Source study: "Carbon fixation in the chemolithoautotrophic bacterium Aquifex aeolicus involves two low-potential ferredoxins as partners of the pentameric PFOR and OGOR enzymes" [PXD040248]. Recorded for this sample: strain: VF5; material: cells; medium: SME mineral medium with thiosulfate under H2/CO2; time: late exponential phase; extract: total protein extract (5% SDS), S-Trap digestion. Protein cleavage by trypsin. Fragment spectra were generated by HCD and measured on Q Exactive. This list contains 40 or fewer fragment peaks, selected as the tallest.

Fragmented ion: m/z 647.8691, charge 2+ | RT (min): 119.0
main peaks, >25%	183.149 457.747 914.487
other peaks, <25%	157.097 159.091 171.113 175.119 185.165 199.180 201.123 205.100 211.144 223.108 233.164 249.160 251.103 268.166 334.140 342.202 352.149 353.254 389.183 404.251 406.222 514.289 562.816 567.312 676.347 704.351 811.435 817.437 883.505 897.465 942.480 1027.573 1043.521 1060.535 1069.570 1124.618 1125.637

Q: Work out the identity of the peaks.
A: b2 171.113 | y1 175.119 | LP-CO internal 183.149 | LP internal 211.144 | b3 268.166 | y8++ 457.747 | y9++ 514.289 | y10++ 562.816 | y6 704.351 | y7 817.437 | y8-NH3 897.465 | y8 914.487 | y9 1027.573 | y10 1124.618

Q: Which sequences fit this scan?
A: GLPLPLGC(+57.02)NVVR - 0.99